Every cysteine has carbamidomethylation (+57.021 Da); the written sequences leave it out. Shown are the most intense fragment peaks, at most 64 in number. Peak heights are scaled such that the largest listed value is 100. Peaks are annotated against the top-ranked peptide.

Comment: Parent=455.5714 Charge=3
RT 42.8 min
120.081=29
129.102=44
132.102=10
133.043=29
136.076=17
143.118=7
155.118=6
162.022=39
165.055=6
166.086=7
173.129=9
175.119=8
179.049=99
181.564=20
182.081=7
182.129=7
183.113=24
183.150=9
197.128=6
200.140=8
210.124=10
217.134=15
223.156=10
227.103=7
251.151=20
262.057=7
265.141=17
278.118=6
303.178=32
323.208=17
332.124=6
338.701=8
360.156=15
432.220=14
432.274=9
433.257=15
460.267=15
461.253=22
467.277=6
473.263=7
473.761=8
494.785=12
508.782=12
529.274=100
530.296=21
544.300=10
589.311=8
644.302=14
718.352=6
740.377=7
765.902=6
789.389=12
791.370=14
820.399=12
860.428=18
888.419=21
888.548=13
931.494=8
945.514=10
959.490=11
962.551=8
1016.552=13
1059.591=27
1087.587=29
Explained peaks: y1 179.049, y2 278.118, b8 945.514, b8^2+ 473.263, b9 1016.552, b9^2+ 508.782, b10 1087.587, b10^2+ 544.300, a10 1059.591, imm(F) 120.081, imm(C(cam)) 133.043, b8^2+ isotope 473.761
Match: KVLGRFDEAAVC
Posterior probability: 90%
Other possibilities: none
Elemental formula: C59H97N17O18S
Theoretical neutral mass: 1363.6918 Da
Error: +0.4 ppm
Source protein: G-protein-signaling modulator 1 (GPSM1, Q86YR5)
Position in protein: 117-128
Species: Homo sapiens
Observed mass: 1363.692 Da
Specificity: one end was not made by the enzyme
Stretches of unproven order: K1-E8

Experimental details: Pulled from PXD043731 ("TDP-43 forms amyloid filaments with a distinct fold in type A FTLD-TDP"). Sample origin: Homo sapiens. The protease here was chymotrypsin. Instrument: Orbitrap Eclipse; fragmentation: HCD.